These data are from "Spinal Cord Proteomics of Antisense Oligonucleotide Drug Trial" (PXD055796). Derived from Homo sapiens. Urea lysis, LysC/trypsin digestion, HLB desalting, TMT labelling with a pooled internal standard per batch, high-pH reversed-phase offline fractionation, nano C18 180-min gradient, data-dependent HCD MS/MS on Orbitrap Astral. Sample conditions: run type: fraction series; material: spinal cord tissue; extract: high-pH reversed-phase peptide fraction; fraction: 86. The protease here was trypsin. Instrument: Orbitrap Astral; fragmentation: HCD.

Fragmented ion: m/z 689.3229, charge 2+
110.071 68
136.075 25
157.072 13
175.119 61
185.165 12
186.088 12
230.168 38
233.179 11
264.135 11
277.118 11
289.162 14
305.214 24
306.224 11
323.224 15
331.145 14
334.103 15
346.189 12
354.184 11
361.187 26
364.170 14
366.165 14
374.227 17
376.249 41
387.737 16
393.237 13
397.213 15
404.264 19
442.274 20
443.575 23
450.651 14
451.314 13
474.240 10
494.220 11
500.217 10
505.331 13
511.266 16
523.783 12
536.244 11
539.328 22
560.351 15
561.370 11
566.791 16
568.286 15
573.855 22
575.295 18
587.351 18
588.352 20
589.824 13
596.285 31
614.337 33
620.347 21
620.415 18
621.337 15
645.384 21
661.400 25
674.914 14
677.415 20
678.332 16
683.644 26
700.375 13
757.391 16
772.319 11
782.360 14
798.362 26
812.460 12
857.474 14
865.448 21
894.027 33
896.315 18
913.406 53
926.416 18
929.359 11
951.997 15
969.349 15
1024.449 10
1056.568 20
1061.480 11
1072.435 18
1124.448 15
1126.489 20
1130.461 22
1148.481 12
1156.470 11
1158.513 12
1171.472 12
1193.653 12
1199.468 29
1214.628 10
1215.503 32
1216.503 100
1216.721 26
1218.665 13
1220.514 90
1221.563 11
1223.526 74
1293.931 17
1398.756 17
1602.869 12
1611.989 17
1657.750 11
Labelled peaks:
175.12  y_1
289.16  y_2
782.36  y_6
913.41  y_7
596.29  b_2
798.36  b_4
926.42  b_5
568.29  a_2
136.08  Imm-Y
305.21  cleaved tag
What it could be:
- [TMTpro]-C[Carbamidomethyl]MMAQYNR (strong)
PTMs: a TMTpro tag on the N-terminus and carbamidomethylation on C1
Calculated monoisotopic mass: 1376.6324 Da
Mass error: -0.8 ppm
Share of listed intensity explained: 14%
Cleavages seen: 6 of 7
Neutral mass: 1376.631 Da
Order not shown by the fragments: M3-A4